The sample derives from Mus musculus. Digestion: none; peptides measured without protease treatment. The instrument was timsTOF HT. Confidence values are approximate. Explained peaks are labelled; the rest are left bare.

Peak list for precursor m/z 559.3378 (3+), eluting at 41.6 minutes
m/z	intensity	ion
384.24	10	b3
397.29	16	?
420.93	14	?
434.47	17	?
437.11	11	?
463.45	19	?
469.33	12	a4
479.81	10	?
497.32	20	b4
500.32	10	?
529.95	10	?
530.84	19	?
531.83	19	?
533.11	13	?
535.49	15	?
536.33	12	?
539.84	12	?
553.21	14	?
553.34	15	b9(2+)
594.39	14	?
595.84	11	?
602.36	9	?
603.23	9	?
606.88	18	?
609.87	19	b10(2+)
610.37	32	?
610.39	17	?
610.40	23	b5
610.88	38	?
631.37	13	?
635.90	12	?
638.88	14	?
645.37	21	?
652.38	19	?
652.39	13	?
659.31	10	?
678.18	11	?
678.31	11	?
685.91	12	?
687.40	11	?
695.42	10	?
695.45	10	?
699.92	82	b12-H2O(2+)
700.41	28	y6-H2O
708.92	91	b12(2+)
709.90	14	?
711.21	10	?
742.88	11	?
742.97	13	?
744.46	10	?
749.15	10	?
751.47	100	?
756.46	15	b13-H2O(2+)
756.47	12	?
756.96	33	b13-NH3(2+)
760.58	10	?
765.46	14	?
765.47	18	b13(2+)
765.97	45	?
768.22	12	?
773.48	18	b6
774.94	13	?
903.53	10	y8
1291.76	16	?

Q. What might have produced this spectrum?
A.
1) RVQLLYKGFLPTLQ | 99%

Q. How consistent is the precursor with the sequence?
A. +5.6 ppm, based on a calculated m/z of 559.3346.

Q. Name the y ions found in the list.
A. y8.